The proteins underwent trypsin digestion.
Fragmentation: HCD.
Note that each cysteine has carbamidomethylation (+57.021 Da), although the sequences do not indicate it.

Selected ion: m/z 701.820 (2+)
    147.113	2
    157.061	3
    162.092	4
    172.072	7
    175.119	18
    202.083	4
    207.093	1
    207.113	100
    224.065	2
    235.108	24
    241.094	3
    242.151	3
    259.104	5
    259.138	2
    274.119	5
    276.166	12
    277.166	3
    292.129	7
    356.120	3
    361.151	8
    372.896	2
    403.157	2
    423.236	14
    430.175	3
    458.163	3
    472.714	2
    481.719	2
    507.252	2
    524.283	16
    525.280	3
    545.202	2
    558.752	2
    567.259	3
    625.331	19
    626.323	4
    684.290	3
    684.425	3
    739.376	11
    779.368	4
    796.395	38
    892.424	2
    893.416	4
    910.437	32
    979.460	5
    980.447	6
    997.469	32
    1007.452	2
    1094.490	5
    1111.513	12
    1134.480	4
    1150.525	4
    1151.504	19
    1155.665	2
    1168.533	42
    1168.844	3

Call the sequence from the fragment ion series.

The precursor, m/z 701.820 with charge state 2+, has neutral mass 1401.625 Da.

Stepping through the y ions from the C-terminus, beginning from water plus a proton (19.018):
y1 175.119: +156.101 = R
y2 276.166: +101.047 = T
y3 423.236: +147.070 = F
y4 524.283: +101.047 = T
y5 625.331: +101.048 = T
y6 739.376: +114.045 = N
y7 796.395: +57.019 = G
y8 910.437: +114.042 = N
y9 997.469: +87.032 = S
y10 1111.513: +114.044 = N
y11 1168.533: +57.020 = G
From the final y ion to the whole peptide (MH+): 234.10 = perhaps A + Y, or F + S, or H + P (order unknown)

With a proton (1.007) as the starting point, the b ladder from the N-terminus reads:
b2 235.108: +234.101 = perhaps A + Y, or F + S, or H + P (order unknown)
b3 292.129: +57.021 = G

Combined: [234.101]GNSNGNTTFTR. These steps give only the mass of each gap.

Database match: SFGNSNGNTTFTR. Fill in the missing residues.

234.101: SF, 234.100 by calculation
The whole peptide comes to 1401.627 Da, against 1401.625 measured.

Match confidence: 0.99
What each peak is: 207.113: a2, 1168.533: y11, 796.395: y7, 910.437: y8, 997.469: y9, 235.108: b2, 625.331: y5, 1151.504: y11-NH3, 175.119: y1, 524.283: y4, 423.236: y3, 276.166: y2, 1111.513: y10, 739.376: y6, 292.129: b3, 172.072: int GN, 980.447: y9-NH3, 259.104: int GNS, 1094.490: y10-NH3, 979.460: y9-H2O, 274.119: b3-H2O, 202.083: int NS, 779.368: y7-NH3, 893.416: y8-NH3, 1150.525: y11-H2O, 241.094: int GNS-H2O, 507.252: y4-NH3, 259.138: y2-NH3, 892.424: y8-H2O